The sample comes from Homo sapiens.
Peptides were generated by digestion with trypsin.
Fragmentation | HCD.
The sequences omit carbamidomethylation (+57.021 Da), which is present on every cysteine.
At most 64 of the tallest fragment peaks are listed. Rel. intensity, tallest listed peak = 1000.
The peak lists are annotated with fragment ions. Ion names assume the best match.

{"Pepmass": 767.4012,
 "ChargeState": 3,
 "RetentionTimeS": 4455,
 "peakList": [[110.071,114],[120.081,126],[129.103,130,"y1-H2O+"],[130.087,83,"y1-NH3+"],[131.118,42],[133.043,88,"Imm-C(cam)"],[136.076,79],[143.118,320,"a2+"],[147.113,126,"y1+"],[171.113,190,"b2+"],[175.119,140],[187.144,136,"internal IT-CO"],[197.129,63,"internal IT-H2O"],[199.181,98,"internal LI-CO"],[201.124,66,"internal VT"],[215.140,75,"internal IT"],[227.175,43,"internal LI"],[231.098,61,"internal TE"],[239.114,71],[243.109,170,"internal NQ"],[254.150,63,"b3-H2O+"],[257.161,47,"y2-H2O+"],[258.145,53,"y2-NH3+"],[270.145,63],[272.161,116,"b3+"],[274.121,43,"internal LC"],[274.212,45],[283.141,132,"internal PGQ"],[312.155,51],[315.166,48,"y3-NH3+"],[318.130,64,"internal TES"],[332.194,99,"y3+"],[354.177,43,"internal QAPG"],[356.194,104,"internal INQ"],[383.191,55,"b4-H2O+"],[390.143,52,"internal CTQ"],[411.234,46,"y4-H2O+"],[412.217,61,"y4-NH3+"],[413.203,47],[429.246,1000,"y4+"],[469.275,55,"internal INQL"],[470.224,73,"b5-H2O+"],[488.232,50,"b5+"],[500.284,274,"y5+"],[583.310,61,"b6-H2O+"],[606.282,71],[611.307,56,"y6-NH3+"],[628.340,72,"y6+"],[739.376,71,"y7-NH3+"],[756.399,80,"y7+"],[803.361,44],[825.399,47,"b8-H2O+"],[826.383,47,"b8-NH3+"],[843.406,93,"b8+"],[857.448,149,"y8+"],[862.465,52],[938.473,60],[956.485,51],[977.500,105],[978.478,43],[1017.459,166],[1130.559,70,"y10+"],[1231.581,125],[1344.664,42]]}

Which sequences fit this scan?
AVTESINQLITLCTQQAPGQK (very strong)

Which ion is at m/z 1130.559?
Ion y10+ is the peak at m/z 1130.559: the last 10 residues (LCTQQAPGQK), charge 1+.

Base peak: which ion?
The peak at m/z 429.246 belongs to y4+, i.e. the last 4 residues (PGQK), charge 1+.